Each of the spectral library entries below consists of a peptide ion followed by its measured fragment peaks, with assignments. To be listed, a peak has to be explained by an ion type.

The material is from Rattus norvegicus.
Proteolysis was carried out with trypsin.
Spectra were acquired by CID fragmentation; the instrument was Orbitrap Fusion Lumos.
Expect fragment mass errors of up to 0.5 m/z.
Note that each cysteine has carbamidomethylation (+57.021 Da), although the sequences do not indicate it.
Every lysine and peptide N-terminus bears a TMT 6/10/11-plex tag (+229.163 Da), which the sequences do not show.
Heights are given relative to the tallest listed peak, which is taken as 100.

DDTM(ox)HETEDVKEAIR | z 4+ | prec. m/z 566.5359
460.21,35 b2
472.95,47 y6²⁺
487.77,50 b6²⁺
519.42,45 y11³⁺
602.30,55 y13³⁺
645.50,100 y9²⁺
708.25,18 b4
709.64,36 b10²⁺ or y10²⁺
Match probability: 99%

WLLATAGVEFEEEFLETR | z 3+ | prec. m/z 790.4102
276.20,14 y2
387.24,9 y3-H2O
405.22,38 y3
406.13,7 y3 13C
471.79,10 b7²⁺
518.29,21 y4
521.45,21 b8²⁺
585.87,11 b9²⁺
642.35,9 b3
659.51,13 b10²⁺
665.28,19 y5 or y10²⁺
713.45,14 b4
724.03,14 b11²⁺
778.69,37 y13²⁺
814.52,9 b5
853.12,41 b13²⁺
885.56,12 b6
923.46,9 y7
926.75,93 b14²⁺
942.60,10 b7
983.29,100 b15²⁺
1041.55,19 b8
1042.67,10 b8 13C
1047.83,33 b16²⁺
1052.49,7 y8
1098.34,20 b17²⁺
1170.72,13 b9
1199.62,7 y9
1446.93,6 b11
Match probability: 99%

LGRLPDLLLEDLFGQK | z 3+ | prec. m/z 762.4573
376.25,7 y1
441.23,29 b6²⁺
504.29,6 y2
554.42,9 b8²⁺
561.35,36 y3
610.86,12 b9²⁺
669.37,4 b4
675.49,23 b10²⁺
708.42,31 y4
709.48,5 y4 13C
733.03,100 b11²⁺
748.55,5 b5-H2O
756.60,7 p-H2O³⁺
789.60,47 b12²⁺
821.50,23 y5
822.44,4 y5 13C
862.97,32 b13²⁺
881.53,4 b6
891.53,15 b14²⁺
936.57,11 y6
955.52,14 b15²⁺
1404.81,10 y10
Match probability: 99%